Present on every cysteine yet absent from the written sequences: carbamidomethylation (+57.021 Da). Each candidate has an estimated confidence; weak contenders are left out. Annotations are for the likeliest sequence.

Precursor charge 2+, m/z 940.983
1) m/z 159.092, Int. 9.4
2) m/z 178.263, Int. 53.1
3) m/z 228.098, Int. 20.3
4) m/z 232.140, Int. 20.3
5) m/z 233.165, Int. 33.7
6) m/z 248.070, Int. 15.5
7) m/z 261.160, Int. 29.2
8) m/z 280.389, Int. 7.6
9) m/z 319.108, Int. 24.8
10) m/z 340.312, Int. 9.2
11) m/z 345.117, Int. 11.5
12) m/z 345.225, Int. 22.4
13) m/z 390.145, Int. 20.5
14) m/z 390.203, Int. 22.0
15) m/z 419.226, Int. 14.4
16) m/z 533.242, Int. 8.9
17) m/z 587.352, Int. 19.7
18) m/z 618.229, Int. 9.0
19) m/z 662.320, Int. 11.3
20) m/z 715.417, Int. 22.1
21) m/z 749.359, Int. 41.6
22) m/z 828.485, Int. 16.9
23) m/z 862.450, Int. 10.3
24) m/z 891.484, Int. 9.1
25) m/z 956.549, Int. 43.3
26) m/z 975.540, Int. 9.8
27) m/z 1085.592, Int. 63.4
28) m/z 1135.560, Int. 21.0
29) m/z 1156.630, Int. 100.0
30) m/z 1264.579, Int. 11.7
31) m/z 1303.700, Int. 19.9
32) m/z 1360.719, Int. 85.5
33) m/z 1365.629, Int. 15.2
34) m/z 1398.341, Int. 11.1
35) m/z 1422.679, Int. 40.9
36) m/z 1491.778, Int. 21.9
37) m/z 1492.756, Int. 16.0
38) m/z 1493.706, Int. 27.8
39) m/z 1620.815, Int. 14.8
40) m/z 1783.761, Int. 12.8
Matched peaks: 232.140 y2+ +GR | 345.225 y3+ +I | 587.352 y5+ +EI | 715.417 y6+ +Q | 828.485 y7+ +L | 956.549 y8+ +Q | 1085.592 y9+ +E | 1156.630 y10+ +A | 1303.700 y11+ +F | 1360.719 y12+ +G | 1491.778 y13+ +M | 1620.815 y14+ +E | 261.160 b2+ +LF | 390.203 b3+ +E | 233.165 a2+
Possible sequences:
1) LFEMGFAEQLQEIIGR [99%]
Formula: C85H133N21O25S
Calculated mass: 1879.9502 Da
Explained intensity: 55%
Backbone bonds with an ion: 12 of 15
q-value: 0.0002
Taxon: Mus musculus
Measured neutral mass: 1879.951 Da
Order taken from the database: L1-F2, E12-I13, G15-R16

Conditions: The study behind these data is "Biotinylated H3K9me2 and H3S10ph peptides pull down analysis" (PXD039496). Derived from Mus musculus. Mouse spermatogonial stem cells were differentiated in vitro for 48 h by co-culture with testicular somatic cells, and lysates were used for pull-down with biotinylated histone H3 peptides. Unmodified H3, H3K9me2 and H3S10ph peptide baits (three replicates each) were compared to identify modification-specific binding proteins. Sample details: strain: EGFP-SSC cell line; material: spermatogonial stem cell lysate; treatment: H3K9me2 peptide bait; time: 48 h differentiation co-culture; extract: biotin-streptavidin peptide pull-down, on-bead digest. Proteins were cut into peptides with trypsin. Measurements were performed with Orbitrap Fusion Lumos as the instrument. Fragment peaks have been charge-reduced to 1+ wherever their charge could be determined.